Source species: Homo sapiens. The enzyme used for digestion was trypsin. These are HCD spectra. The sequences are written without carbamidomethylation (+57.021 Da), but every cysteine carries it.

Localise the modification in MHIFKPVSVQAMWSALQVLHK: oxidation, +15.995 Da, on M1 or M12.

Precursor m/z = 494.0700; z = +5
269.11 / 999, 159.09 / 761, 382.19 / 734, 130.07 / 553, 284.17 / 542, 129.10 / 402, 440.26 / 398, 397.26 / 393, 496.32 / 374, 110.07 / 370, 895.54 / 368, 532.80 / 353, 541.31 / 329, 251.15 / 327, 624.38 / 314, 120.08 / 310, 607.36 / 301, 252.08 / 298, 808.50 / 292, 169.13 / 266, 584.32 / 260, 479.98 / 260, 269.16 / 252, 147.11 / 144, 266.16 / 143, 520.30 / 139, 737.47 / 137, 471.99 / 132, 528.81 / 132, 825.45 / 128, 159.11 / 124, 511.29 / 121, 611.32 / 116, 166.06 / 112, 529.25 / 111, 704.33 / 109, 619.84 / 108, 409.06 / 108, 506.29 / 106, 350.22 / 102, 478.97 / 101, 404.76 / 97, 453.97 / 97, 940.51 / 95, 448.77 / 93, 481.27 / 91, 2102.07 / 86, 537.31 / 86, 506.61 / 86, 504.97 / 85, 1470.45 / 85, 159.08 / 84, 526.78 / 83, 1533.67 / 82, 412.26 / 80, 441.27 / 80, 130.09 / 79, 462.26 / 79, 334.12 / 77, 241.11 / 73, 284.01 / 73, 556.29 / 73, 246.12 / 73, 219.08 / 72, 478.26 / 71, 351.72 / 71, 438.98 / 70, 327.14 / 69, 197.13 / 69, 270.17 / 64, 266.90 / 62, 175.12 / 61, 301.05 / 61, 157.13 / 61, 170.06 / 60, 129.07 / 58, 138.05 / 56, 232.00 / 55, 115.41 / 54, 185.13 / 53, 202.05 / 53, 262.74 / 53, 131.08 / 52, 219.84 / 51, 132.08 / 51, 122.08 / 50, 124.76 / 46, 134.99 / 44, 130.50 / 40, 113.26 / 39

The site is M12: MHIFKPVSVQAM[+15.9949]WSALQVLHK. The evidence from b2 at 269.11, b3 at 382.19 and b10(2+) at 584.32 fits M12 and not M1.

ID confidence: very strong, 99%
Explained peaks: 147.11 is y1 | 284.17 is y2 | 397.26 is y3 | 496.32 is y4 | 624.38 is y5 | 737.47 is y6 | 808.50 is y7 | 404.76 is y7(2+) | 895.54 is y8 | 541.31 is y9(2+) | 269.11 is b2 | 382.19 is b3 | 940.51 is b8 | 520.30 is b9(2+) | 584.32 is b10(2+) | 619.84 is b11(2+) | 129.10 is y1-H2O | 130.09 is y1-NH3 | 266.16 is y2-H2O | 607.36 is y5-NH3 | 532.80 is y9-NH3(2+) | 511.29 is b9-H2O(2+) | 611.32 is b11-NH3(2+) | 241.11 is a2 | 157.13 is internal AL-CO | 169.13 is internal PV-CO | 185.13 is internal AL | 197.13 is internal PV | 219.08 is internal AM[+15.9949] | 251.15 is internal HI | 334.12 is internal M[+15.9949]W | 350.22 is internal VLH | 412.26 is internal KPVS | 110.07 is H immonium | 120.08 is F immonium | 159.09 is W immonium